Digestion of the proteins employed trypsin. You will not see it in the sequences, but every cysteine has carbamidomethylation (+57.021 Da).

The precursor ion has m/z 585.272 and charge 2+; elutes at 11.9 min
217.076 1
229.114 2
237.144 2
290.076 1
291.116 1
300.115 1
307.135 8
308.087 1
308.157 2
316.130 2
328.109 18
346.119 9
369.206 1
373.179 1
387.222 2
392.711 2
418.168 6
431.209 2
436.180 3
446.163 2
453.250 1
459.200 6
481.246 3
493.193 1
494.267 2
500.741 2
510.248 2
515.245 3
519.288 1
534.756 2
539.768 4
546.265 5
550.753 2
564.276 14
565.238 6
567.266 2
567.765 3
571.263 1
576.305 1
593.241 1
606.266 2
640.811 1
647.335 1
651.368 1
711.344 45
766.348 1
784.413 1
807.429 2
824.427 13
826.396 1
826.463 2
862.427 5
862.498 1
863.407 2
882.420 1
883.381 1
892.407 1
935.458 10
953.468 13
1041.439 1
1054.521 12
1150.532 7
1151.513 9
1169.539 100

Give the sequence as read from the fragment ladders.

The precursor's neutral mass is 1168.529 Da, given m/z 585.272 and charge 2+.

y fragments, read from the C-terminus, starting with one water and one proton (19.018):
y2 307.135: +288.117 = a gap that may be C(+57.02) + K (this step gives no order)
y3 436.180: +129.045 = E
y4 564.276: +128.096 = K
y5 711.344: +147.068 = F
y6 824.427: +113.083 = L/I
y7 953.468: +129.041 = E
y8 1054.521: +101.053 = T
Gap from the last y ion to MH+: 115.02 = D

From the N-terminus, the b series, with one proton (1.007) as its origin:
b(n) 346.119: +345.112 = a stretch that the mass alone does not identify
b(n) 459.200: +113.081 = L/I
b(n) 606.266: +147.066 = F
b(n) 863.407: +257.141 = a gap that may be E + K, or R + T (this step gives no order)
Whole peptide (MH+, less water) minus the last b ion: 288.12 = a gap that may be C(+57.02) + K (this step gives no order)

The steps fix DTELFKE[gap 288.117], where a mass stands for residues that they leave open. Any L could be I.

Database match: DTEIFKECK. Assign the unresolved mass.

- C(+57.02)K: calculated 288.126, observed 288.117
The peptide's calculated mass is 1168.543 Da.

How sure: 99%
Peak identities: 290.076 internal EC; 307.135 y2; 328.109 b3-H2O; 346.119 b3; 418.168 y3-H2O; 431.209 a4; 436.180 y3; 459.200 b4; 546.265 y4-H2O; 564.276 y4; 565.238 internal FKEC; 606.266 b5; 711.344 y5; 824.427 y6; 863.407 b7; 935.458 y7-H2O; 953.468 y7; 1054.521 y8; 1169.539 p